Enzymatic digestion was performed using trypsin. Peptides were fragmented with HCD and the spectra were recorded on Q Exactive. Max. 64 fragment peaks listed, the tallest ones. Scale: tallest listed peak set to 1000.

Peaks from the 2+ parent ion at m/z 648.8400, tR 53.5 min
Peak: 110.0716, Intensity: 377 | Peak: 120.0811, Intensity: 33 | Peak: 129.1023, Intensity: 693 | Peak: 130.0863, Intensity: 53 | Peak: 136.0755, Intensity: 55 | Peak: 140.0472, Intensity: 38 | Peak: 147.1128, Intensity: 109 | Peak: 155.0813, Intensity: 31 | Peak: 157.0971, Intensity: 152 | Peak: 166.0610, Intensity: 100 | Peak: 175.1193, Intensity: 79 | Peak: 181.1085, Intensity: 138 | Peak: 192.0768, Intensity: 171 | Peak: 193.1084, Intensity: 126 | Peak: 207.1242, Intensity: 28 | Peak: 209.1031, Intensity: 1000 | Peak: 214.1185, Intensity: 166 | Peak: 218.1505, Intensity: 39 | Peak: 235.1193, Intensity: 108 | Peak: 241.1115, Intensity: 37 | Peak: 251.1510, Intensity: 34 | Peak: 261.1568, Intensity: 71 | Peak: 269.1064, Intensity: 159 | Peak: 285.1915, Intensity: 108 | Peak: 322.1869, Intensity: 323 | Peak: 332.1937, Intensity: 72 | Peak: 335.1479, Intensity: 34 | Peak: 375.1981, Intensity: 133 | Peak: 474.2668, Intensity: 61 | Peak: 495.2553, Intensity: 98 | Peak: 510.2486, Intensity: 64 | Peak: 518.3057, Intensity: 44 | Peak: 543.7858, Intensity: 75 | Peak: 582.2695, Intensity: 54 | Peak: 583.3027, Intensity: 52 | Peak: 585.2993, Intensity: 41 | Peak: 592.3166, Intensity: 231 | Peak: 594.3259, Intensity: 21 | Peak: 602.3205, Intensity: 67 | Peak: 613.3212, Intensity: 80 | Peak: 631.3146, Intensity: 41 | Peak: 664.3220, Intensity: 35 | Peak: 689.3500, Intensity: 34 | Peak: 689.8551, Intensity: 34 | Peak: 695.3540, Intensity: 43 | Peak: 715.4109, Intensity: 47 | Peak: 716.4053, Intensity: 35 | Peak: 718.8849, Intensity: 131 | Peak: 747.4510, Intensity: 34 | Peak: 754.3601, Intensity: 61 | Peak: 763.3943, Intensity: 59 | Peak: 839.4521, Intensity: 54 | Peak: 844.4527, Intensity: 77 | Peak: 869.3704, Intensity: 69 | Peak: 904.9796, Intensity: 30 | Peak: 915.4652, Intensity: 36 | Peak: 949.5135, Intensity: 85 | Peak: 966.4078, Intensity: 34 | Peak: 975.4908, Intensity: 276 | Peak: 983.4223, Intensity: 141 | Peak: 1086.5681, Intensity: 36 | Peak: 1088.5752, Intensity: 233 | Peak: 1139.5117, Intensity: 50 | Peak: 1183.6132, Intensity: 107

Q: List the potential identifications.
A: AHIMEIQVNGGK, 99%

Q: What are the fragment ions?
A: y1 at 147.1128, y3 at 261.1568, y4 at 375.1981, y5 at 474.2668, y6 at 602.3205, y7 at 715.4109, y8 at 844.4527, y9 at 975.4908, y10 at 1088.5752, y11++ at 613.3212, b2 at 209.1031, b3 at 322.1869, b5 at 582.2695, b6 at 695.3540, y1-H2O at 129.1023, y1-NH3 at 130.0863, y6-NH3 at 585.2993, b9-NH3++ at 510.2486, a2 at 181.1085, internal-VN at 214.1185, internal-HI at 251.1510, imm H at 110.0716

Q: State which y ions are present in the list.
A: y1, y3, y4, y5, y6, y7, y8, y9, y10 and y11.